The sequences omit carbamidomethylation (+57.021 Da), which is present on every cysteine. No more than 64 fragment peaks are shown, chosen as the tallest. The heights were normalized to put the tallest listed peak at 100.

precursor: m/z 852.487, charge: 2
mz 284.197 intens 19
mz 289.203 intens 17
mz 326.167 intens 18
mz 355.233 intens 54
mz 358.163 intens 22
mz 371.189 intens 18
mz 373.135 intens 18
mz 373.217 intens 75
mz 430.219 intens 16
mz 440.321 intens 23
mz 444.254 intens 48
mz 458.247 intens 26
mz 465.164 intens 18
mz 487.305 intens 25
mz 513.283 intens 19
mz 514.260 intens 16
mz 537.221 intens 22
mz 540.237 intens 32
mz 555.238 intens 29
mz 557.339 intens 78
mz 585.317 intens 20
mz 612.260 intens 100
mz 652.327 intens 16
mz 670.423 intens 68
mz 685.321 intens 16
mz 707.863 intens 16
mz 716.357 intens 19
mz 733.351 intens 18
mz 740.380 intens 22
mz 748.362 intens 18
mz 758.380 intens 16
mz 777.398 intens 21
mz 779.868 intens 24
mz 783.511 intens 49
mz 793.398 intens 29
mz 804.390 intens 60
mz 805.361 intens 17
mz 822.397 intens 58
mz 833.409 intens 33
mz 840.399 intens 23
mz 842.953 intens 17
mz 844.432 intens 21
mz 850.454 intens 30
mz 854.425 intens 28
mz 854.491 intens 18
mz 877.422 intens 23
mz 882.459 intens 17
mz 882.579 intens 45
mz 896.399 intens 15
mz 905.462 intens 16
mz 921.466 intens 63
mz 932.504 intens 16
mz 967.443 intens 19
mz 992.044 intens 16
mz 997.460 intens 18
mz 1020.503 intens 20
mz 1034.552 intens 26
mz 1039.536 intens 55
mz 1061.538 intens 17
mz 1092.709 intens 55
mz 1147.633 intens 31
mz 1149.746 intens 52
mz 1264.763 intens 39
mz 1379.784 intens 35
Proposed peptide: [Delta:H(2)C(2)]-LGQDDGPIVLILAPTR
ID confidence: 45%
Measured neutral mass: 1702.959 Da
Matched peaks:
- 373.217: y3
- 444.254: y4
- 537.221: b5-H2O
- 555.238: b5
- 557.339: y5
- 612.260: b6
- 670.423: y6
- 783.511: y7
- 804.390: b8-H2O
- 805.361: b8-NH3
- 822.397: b8
- 882.579: y8
- 921.466: b9
- 1034.552: b10
- 1092.709: y10
- 1147.633: b11
- 1149.746: y11
- 1264.763: y12
- 1379.784: y13

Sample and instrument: Taxonomy: Arabidopsis thaliana. The sample was digested using trypsin. MS/MS acquired on maXis.